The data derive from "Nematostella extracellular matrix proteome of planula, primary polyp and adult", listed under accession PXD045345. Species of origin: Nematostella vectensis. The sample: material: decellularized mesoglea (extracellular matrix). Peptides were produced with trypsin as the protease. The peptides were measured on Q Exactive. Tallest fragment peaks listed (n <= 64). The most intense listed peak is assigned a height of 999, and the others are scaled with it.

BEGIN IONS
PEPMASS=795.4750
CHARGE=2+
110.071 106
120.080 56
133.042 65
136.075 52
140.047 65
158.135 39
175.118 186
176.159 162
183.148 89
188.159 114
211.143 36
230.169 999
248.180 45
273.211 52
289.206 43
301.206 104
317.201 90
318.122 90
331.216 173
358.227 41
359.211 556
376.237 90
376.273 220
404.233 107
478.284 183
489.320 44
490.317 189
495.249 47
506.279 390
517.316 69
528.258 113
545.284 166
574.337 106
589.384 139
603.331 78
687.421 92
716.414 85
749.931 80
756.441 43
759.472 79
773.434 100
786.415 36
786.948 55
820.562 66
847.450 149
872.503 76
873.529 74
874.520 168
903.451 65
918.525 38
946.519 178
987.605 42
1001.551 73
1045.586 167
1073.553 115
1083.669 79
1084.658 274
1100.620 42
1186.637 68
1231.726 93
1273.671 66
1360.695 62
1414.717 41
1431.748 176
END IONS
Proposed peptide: [TMT6plex]-EFPIGVQ[Deamidated]VNK[TMT6plex]
P(correct): 0.98
Elemental formula: C68[13C]8H122N14[15N]2O20 | Matched intensity: 51% | Bonds covered: 9 of 9 | Protein: Uncharacterized protein (NEMVEDRAFT_v1g238064, A7RGF1) | Species: Nematostella vectensis | Measured neutral mass: 1588.935 Da | Stretches of unproven order: none
Fragment ions: {"intact tag": 230.17, "b1": 359.21, "b2": 506.28, "y8": 1084.66, "y1": 376.27, "y2": 490.32, "a2": 478.28, "a1": 331.22, "y6": 874.52, "y3": 589.38, "b5": 773.43, "y9": 1231.73, "b4": 716.41, "b3": 603.33, "b6": 872.50, "b7": 1001.55, "immonium F": 120.08, "prec-NH3^2": 786.95, "b8": 1100.62, "y7": 987.61}